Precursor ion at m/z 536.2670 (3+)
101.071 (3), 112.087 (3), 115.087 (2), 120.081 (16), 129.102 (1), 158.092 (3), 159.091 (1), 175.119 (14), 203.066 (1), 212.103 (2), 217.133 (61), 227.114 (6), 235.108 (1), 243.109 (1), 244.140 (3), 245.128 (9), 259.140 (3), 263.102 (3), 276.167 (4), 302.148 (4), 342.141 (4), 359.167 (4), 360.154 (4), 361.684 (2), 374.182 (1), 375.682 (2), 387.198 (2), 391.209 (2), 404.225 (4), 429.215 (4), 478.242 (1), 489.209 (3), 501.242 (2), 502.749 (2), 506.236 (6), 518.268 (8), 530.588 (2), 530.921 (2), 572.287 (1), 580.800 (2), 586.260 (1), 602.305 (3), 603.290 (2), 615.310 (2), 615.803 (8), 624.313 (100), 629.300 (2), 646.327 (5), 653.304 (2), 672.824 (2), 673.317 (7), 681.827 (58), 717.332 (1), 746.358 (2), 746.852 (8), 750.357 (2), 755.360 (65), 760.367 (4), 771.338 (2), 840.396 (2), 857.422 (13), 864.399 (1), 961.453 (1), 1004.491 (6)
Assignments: 175.12 -> y1 +R, 276.17 -> y2 +T, 404.23 -> y3 +Q, 518.27 -> y4 +N, 646.33 -> y5 +Q, 760.37 -> y6 +N, 857.42 -> y7 +P, 429.22 -> y7(2+), 1004.49 -> y8 +F, 502.75 -> y8(2+), 580.80 -> y9(2+) +R, 624.31 -> y10(2+) +S, 681.83 -> y11(2+) +D, 755.36 -> y12(2+) +F, 245.13 -> b2 +PF, 360.15 -> b3 +D, 603.29 -> b5 +SR, 302.15 -> b5(2+), 750.36 -> b6 +F, 375.68 -> b6(2+), 961.45 -> b8 +PN, 158.09 -> y1-17, 259.14 -> y2-17, 387.20 -> y3-17, 501.24 -> y4-17, 629.30 -> y5-17, 840.40 -> y7-17, 572.29 -> y9-17(2+), 615.31 -> y10-18(2+), 615.80 -> y10-17(2+), 672.82 -> y11-18(2+), 673.32 -> y11-17(2+), 746.36 -> y12-18(2+), 746.85 -> y12-17(2+), 342.14 -> b3-18, 586.26 -> b5-17, 217.13 -> a2, 530.59 -> precursor-17(3+), 203.07 -> DS internal, 212.10 -> PN internal, 235.11 -> FD-28 internal, 243.11 -> NQ internal, 244.14 -> SR internal, 263.10 -> FD internal, 359.17 -> DSR internal, 391.21 -> SRF internal, 506.24 -> FDSR internal, 101.07 -> Q immonium, 112.09 -> R-17 immonium, 120.08 -> F immonium, 530.92 -> precursor-17(3+) M+1
Shortlist:
1) PFDSRFPNQNQTR (0.90)
Modifications: none; Molecular formula: C69H103N23O22; Intensity explained: 95%; Backbone bonds with an ion: 12 of 12; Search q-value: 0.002; Measured neutral mass: 1605.779 Da; Termini: one end was not made by the enzyme

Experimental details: Taxonomy: Homo sapiens. Sample conditions: material: right atrium biopsy; clinical group: mitral valve regurgitation; fraction: 2. Enzymatic digestion was performed using trypsin. Recorded with HCD fragmentation (instrument: Q Exactive).